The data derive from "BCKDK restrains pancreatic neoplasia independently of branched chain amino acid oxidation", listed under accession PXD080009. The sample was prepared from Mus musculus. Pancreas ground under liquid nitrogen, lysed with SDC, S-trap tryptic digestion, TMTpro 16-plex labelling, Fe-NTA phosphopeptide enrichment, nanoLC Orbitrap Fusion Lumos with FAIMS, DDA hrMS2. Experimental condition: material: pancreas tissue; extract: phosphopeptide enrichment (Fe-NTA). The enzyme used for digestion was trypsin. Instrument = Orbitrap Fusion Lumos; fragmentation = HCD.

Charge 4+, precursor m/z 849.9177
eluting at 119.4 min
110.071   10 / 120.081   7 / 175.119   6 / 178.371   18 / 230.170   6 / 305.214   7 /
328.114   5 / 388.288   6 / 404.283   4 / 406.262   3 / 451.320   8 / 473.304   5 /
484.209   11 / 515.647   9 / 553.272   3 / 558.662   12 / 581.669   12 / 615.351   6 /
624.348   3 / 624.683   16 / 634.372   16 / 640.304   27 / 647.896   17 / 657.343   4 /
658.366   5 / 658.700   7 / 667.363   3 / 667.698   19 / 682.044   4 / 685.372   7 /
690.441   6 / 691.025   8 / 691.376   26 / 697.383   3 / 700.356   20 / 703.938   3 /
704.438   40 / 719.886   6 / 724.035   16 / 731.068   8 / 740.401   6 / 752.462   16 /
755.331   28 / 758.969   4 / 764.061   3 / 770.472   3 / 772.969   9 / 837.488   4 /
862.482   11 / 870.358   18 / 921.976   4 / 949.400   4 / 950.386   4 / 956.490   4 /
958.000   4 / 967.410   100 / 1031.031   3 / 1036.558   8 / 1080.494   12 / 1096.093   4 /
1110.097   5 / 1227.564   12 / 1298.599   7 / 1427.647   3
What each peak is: {"y1 +R": 175.119, "y4 +SQY": 553.272, "y5 +S": 640.304, "y6 +D": 755.331, "y7 +D": 870.358, "y8 +P": 967.410, "y8++": 484.209, "y9 +I": 1080.494, "y10 +F": 1227.564, "y11 +A": 1298.599, "y12 +E": 1427.647, "b1 +(+304.21)-T": 406.262, "b3 +LD": 634.372, "b5 +ID": 862.482, "b6++ +K(+304.21)": 647.896, "b7++ +L": 704.438, "b8++ +H": 772.969, "b8+++": 515.647, "b9++ +E": 837.488, "b9+++": 558.662, "b11+++ +S(+79.97)E": 657.343, "b12+++ +E": 700.356, "b13+++ +A": 724.035, "y8-H2O": 949.400, "y8-NH3": 950.386, "b13-H3PO4++": 1036.558, "b14-H3PO4++": 1110.097, "PDD internal": 328.114, "imm(H)": 110.071, "imm(F)": 120.081, "tag ion": 305.214}
Interpretation: (+304.21)-TLDIDK(+304.21)LHES(+79.97)EEAFIPDDSSQYR, probability 99%
Calculated mass: 3395.6419 Da; Cleavages seen: 17 of 22; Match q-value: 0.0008; Source protein: Small membrane A-kinase anchor protein (Q9CPS8)